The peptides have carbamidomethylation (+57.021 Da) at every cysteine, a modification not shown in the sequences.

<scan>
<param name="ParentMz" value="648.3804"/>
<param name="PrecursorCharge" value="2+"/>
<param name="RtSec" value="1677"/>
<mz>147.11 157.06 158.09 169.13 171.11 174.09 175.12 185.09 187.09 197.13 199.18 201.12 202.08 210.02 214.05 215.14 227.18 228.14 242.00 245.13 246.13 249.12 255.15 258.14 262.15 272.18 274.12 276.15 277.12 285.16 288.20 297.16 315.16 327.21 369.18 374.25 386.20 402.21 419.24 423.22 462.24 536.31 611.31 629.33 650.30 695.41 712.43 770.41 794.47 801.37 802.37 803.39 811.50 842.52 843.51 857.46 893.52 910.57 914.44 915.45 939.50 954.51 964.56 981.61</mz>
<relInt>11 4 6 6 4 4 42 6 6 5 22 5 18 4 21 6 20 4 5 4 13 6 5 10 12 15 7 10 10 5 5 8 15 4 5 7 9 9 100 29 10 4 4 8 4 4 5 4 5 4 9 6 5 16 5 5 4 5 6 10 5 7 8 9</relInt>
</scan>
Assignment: NSIAVVNAVRPR (99%)
Formula: C55H98N20O16
Calculated mass: 1294.7470 Da
Bond coverage: 7 of 11
Stretches of unproven order: N1-S2, N7-R10
Annotated peaks: 158.09: y1-NH3, 174.09: a2, 175.12: y1, 202.08: b2, 255.15: y2-NH3, 272.18: y2, 285.16: VNA internal, 297.16: b3-H2O, 315.16: b3, 369.18: b4-NH3, 386.20: b4, 695.41: y6-NH3, 712.43: y6, 794.47: y7-NH3, 811.50: y7, 893.52: y8-NH3, 910.57: y8, 964.56: y9-NH3, 981.61: y9

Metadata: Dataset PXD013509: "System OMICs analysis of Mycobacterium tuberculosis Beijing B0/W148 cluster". Organism: Mycobacterium tuberculosis. Experimental condition: material: cells; medium: Middlebrook 7H9 with OADC; extract: whole-cell lysate, in-gel trypsin digest. The sample was digested using trypsin. Spectra from Q Exactive.